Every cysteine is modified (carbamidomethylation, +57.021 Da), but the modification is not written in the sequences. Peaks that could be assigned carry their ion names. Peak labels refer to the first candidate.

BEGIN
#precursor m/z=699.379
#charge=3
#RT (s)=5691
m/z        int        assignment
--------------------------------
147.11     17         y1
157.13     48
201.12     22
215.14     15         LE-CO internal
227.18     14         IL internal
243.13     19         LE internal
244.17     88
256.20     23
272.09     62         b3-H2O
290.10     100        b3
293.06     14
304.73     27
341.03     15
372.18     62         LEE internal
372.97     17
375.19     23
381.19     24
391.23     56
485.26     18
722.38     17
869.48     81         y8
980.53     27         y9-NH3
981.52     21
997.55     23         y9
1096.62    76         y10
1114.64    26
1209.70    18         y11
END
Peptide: SSDILEELIVQGIIQSHSK
ID confidence: fairly confident, 90%
Modifications: none; Elemental formula: C91H154N24O32; Theoretical neutral mass: 2095.1161 Da; Matched intensity: 54%; Protein: Stathmin domain-containing protein 1 (STMND1, H3BQB6); Residues the ladder does not order: S1-D3, I4-L8, G12-S18

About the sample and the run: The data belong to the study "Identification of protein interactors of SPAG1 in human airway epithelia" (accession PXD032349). The analysed material came from Homo sapiens. SPAG1 immunoprecipitates were run briefly into SDS-PAGE, reduced, alkylated and digested with trypsin in gel, then desalted on C18. They were analysed by nanoLC (C18, 120 min) on a Q Exactive HF with data-dependent top-15 HCD. The digestion used trypsin. Measured on Q Exactive HF (HCD).